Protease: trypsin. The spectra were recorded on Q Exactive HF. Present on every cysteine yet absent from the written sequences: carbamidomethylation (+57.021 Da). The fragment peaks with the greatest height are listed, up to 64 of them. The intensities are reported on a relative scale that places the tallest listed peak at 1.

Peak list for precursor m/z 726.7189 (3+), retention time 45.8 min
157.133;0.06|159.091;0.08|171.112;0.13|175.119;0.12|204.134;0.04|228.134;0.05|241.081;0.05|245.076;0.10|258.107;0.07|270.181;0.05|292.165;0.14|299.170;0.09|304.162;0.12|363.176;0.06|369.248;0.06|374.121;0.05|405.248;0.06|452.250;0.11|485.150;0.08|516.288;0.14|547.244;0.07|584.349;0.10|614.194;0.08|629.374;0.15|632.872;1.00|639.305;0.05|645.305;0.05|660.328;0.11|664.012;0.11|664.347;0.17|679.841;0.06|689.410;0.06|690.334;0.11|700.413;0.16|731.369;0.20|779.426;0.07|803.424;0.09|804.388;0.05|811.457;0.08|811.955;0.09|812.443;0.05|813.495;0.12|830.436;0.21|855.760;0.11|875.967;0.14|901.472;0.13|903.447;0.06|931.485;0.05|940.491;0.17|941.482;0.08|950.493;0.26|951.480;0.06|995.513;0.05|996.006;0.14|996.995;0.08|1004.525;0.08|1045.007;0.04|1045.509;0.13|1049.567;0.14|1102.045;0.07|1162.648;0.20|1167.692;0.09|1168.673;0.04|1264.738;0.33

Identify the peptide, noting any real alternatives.
1. AVQEEDELPPEKLAIANVGR (prob. 0.99)

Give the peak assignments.
b2: 171.112
y1: 175.119
int. VQ: 228.134
int. ED: 245.076
int. QE: 258.107
b3: 299.170
int. LAIA: 369.248
int. EED: 374.121
int. PPEK: 452.250
y5: 516.288
y11++: 584.349
y6: 629.374
y12++: 632.872
y13++: 689.410
y7: 700.413
b13-NH3++: 731.369
y15++: 811.457
y15++ isotope: 811.955
y8: 813.495
y16++: 875.967
y17-H2O++: 931.485
y17++: 940.491
y18-H2O++: 995.513
y18-NH3++: 996.006
y18++: 1004.525
y11: 1167.692
y12: 1264.738

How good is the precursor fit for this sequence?
m/z calculated: 726.7182. Resulting error: +0.9 ppm.

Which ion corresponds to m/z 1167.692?
m/z 1167.692 is assigned as y11, that is, the last 11 residues (PEKLAIANVGR), charge 1+.